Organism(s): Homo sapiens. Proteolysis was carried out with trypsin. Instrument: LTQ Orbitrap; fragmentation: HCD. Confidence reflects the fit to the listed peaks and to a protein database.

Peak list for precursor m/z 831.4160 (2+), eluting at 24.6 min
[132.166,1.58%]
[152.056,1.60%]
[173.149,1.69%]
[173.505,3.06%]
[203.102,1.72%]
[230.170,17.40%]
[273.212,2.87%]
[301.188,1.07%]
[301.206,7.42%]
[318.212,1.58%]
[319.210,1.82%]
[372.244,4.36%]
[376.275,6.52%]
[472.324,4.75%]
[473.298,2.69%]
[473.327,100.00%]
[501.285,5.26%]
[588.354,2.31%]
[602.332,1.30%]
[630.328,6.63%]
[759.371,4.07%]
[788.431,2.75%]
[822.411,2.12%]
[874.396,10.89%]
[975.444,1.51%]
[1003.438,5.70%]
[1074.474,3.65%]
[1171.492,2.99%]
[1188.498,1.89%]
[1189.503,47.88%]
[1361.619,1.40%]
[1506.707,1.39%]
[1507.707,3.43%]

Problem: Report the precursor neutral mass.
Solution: 1660.817 Da, i.e. (m/z − 1.00728) × 2.

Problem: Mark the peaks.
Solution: 376.275 [y1 +K[TMT6plex]], 473.327 [y2 +P], 588.354 [y3 +D], 788.431 [y5 +EA], 1361.619 [y10], 301.206 [b1 +[TMT6plex]-A], 372.244 [b2 +A], 501.285 [b3 +E], 630.328 [b4 +E], 759.371 [b5 +E], 874.396 [b6 +D], 1003.438 [b7 +E], 1074.474 [b8 +A], 1189.503 [b9 +D], 1171.492 [b9-H2O], 273.212 [a1], 602.332 [a4], 975.444 [a7], 822.411 [p-H2O++], 230.170 [intact tag]

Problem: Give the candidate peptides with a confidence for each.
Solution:
  [TMT6plex]-AAEEEDEADPK[TMT6plex], 99%

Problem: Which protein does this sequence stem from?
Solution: Parathymosin (PTMS, P20962), residues 82 to 92.

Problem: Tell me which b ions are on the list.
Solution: b1, b2, b3, b4, b5, b6, b7, b8 and b9.

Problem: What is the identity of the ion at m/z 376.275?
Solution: The ion observed at m/z 376.275 is y1. It represents the last residue (K), charge 1+.

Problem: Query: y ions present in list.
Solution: y1, y2, y3, y5 and y10.